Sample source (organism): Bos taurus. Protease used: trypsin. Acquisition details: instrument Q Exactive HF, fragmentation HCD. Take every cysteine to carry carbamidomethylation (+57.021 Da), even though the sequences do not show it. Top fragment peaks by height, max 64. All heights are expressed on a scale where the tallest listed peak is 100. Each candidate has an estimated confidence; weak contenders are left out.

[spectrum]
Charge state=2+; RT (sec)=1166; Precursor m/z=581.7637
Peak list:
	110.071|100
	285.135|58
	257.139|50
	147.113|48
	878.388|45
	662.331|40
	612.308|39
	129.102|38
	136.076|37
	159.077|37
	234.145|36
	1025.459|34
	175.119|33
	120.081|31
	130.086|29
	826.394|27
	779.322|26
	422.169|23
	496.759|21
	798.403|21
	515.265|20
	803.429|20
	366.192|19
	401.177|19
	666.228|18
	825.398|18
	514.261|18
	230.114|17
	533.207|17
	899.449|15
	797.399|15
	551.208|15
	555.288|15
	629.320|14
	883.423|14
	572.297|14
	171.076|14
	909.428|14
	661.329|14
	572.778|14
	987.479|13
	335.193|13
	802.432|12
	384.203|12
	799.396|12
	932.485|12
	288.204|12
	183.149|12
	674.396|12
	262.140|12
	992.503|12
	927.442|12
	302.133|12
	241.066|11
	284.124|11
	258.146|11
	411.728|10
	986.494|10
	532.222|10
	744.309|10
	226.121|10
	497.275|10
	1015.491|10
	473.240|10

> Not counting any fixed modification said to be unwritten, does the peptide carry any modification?
None.

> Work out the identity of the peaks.
147.113 y1, 262.140 y2, 422.169 y3, 551.208 y4, 666.228 y5, 779.322 y6, 878.388 y7, 1025.459 y8, 285.135 b2, 384.203 b3, 612.308 b5, 129.102 y1-H2O, 130.086 y1-NH3, 533.207 y4-H2O, 366.192 b3-H2O, 257.139 a2, 110.071 immonium H, 120.081 immonium F

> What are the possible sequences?
1. HFVLDECDK (prob. 99%)

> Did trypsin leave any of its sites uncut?
Count: 0.

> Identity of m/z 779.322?
m/z 779.322 is due to y6, that is, the last 6 residues (LDECDK), charge 1+.